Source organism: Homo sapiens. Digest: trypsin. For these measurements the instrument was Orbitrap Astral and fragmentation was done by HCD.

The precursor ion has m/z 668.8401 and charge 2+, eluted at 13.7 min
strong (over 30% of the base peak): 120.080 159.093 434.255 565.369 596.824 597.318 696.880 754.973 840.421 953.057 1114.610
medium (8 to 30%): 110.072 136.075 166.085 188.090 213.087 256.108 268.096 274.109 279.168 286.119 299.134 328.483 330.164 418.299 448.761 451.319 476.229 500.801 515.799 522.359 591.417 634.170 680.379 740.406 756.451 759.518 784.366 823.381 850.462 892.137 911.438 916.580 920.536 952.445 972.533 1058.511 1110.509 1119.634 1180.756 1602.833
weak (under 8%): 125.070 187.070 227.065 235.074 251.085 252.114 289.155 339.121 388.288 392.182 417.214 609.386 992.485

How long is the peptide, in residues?
Its length is 8 residues.

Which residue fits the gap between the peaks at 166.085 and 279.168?
Observed 113.083, residue mass 113.084, matched to leucine or isoleucine (L/I).

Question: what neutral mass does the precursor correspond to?
It is 1335.666 Da, since (m/z − 1.00728) × 2 gives that value.

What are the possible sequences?
  (+304.21)-EYQDAFLF: confident

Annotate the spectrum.
166.085: y1
279.168: y2
434.255: b1
597.318: b2
911.438: b5
1058.511: b6
823.381: b4-NH3
120.080: imm. F
136.075: imm. Y

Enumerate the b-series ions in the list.
b1, b2, b5 and b6.

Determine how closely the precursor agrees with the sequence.
Calculated m/z 668.8409 implies an error of -1.1 ppm.

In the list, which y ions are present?
y1 and y2.